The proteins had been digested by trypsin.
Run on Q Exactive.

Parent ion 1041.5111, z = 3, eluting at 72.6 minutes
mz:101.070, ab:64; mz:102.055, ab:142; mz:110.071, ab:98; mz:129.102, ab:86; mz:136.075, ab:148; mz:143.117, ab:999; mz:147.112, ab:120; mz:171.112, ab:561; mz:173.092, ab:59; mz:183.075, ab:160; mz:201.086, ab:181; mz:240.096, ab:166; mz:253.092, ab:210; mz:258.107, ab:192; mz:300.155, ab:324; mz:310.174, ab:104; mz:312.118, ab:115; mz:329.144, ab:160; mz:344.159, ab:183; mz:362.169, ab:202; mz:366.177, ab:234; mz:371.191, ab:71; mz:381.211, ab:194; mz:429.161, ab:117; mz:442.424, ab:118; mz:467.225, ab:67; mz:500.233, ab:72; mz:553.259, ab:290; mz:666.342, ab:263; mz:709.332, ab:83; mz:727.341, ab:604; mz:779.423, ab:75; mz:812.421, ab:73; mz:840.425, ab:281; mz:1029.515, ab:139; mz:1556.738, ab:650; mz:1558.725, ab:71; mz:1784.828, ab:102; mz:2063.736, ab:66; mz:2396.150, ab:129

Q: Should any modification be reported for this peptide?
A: No, nothing to report.

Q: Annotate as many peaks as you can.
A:
m/z 101.070: Q immonium
m/z 102.055: E immonium
m/z 110.071: H immonium
m/z 129.102: y1-H2O
m/z 136.075: Y immonium
m/z 143.117: a2
m/z 147.112: y1
m/z 171.112: b2
m/z 173.092: int. EA-CO
m/z 183.075: int. EA-H2O
m/z 201.086: int. EA
m/z 240.096: int. EQ-H2O
m/z 253.092: int. HD
m/z 258.107: int. EQ
m/z 300.155: b3
m/z 310.174: y2
m/z 329.144: int. AEQ
m/z 344.159: int. PYT-H2O
m/z 362.169: int. PYT
m/z 366.177: int. IHD
m/z 371.191: b4
m/z 381.211: y3
m/z 429.161: int. PDTD
m/z 467.225: int. TIHD
m/z 500.233: b5
m/z 553.259: y5
m/z 666.342: y6
m/z 727.341: b13++
m/z 779.423: y7
m/z 1029.515: y9
m/z 1556.738: y14
m/z 1784.828: y16
m/z 2396.150: y21

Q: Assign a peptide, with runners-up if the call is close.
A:
1. GIEAEQVPYTIHDIPDTDVSYILGDAYK (99%)

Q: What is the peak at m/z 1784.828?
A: m/z 1784.828, ion y16, the last 16 residues (DIPDTDVSYILGDAYK), charge 1+.